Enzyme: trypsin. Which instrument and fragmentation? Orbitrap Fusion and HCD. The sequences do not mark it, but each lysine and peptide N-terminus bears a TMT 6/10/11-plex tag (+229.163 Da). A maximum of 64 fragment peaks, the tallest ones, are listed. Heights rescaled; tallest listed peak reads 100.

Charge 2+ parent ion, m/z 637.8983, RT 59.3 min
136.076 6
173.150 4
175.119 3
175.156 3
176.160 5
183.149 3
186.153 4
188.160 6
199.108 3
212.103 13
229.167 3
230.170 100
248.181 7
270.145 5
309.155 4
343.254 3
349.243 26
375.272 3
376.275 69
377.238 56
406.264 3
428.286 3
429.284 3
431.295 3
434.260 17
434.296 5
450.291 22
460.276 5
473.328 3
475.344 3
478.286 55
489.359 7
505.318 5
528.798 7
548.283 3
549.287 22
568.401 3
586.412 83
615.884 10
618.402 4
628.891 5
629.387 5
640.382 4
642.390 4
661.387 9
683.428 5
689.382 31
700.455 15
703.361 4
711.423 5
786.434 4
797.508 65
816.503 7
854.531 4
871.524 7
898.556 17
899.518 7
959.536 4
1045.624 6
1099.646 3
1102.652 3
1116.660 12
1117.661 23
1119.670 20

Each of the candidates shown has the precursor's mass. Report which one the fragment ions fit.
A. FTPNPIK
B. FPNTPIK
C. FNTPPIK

Answer: A
The b and y ions that match come to 11 for A, 8 for B and 8 for C.

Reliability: confident
Explained peaks:
  199.108 internal-TP
  212.103 internal-PN
  230.170 intact tag
  309.155 internal-PNP
  349.243 a1
  376.275 y1
  377.238 b1
  450.291 a2
  460.276 b2-H2O
  478.286 b2
  489.359 y2
  568.401 y3-H2O
  586.412 y3
  628.891 precursor-H2O++
  629.387 precursor-NH3++
  661.387 a4
  683.428 y4-NH3
  689.382 b4
  700.455 y4
  786.434 b5
  797.508 y5
  871.524 a6
  898.556 y6
  899.518 b6